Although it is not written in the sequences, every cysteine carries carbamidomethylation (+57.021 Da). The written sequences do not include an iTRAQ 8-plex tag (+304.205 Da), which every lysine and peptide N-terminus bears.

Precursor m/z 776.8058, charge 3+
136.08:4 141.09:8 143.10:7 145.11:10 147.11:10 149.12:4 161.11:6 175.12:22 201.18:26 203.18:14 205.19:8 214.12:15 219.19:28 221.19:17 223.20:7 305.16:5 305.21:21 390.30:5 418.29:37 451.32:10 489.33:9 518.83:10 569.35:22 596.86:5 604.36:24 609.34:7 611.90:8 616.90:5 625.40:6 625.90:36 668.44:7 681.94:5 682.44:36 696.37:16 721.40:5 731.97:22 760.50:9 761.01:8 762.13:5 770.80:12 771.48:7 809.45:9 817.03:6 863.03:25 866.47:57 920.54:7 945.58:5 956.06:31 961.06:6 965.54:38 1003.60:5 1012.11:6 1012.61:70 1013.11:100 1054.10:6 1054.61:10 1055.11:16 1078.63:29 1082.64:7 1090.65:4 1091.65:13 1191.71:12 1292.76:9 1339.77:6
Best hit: IADKTLLVGLSSTVFR
Estimated probability: 99%
Modifications: only the fixed ones; Formula: C92[13C]14H182N26[15N]2O29; Precursor error: -3.5 ppm; Intensity explained: 50%; Stretches of unproven order: S12-F15
Ion assignments:
136.08 4 ?
141.09 8 ?
143.10 7 ?
145.11 10 ?
147.11 10 ?
149.12 4 ?
161.11 6 ?
175.12 22 y1
201.18 26 ?
203.18 14 ?
205.19 8 ?
214.12 15 ?
219.19 28 ?
221.19 17 ?
223.20 7 ?
305.16 5 y2-NH3
305.21 21 ?
390.30 5 a1
418.29 37 b1
451.32 10 ?
489.33 9 b2
518.83 10 b4²⁺
569.35 22 b5²⁺
596.86 5 ?
604.36 24 b3
609.34 7 y5
611.90 8 ?
616.90 5 b6-H2O²⁺
625.40 6 ?
625.90 36 b6²⁺
668.44 7 ?
681.94 5 ?
682.44 36 b7²⁺
696.37 16 y6
721.40 5 ?
731.97 22 b8²⁺
760.50 9 b9²⁺
761.01 8 ?
762.13 5 ?
770.80 12 prec-H2O³⁺
771.48 7 ?
809.45 9 y7
817.03 6 b10²⁺
863.03 25 y13²⁺
866.47 57 y8
920.54 7 y14²⁺
945.58 5 b13-H2O²⁺
956.06 31 y15²⁺
961.06 6 ?
965.54 38 y9
1003.60 5 ?
1012.11 6 ?
1012.61 70 ?
1013.11 100 ?
1054.10 6 ?
1054.61 10 ?
1055.11 16 ?
1078.63 29 y10
1082.64 7 ?
1090.65 4 ?
1091.65 13 ?
1191.71 12 y11
1292.76 9 y12
1339.77 6 ?

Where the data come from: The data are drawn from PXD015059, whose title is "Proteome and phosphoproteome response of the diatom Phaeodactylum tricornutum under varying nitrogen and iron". The sample was sourced from Phaeodactylum tricornutum. Recorded for this sample: material: cells. Proteolytic enzyme: trypsin. Instrument for these spectra: LTQ Orbitrap Velos.